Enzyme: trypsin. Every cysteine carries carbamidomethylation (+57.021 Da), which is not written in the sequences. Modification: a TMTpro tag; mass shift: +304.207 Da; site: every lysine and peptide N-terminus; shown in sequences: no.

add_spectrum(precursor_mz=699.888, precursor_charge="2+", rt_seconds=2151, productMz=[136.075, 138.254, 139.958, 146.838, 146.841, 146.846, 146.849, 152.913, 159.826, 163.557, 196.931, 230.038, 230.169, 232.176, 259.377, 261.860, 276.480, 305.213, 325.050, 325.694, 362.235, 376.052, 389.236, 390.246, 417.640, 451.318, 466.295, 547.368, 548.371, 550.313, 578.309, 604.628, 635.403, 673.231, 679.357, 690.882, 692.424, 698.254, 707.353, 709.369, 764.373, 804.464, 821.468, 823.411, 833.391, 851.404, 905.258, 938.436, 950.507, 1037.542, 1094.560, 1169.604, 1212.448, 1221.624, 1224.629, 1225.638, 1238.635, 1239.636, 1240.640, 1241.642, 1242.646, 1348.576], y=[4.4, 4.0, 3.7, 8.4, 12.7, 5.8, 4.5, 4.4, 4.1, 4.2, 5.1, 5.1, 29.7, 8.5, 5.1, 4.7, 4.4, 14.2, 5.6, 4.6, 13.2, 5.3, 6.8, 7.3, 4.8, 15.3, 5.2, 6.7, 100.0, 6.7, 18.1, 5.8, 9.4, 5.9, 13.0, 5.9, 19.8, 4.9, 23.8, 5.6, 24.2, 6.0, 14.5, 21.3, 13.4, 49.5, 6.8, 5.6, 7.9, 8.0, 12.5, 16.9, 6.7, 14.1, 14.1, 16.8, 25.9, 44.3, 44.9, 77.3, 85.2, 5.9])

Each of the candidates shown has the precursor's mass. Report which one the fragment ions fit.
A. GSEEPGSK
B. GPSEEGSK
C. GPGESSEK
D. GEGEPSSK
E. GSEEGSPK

E
The matched b and y ions number 8 for A, 3 for B, 3 for C, 3 for D and 12 for E.

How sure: near certain
Marked peaks:
305.213 whole tag
362.235 b1
451.318 y1
548.371 y2
550.313 a3
578.309 b3
635.403 y3
679.357 a4
690.882 precursor-H2O++
692.424 y4
707.353 b4
764.373 b5
821.468 y5
823.411 a6
833.391 b6-H2O
851.404 b6
950.507 y6
1037.542 y7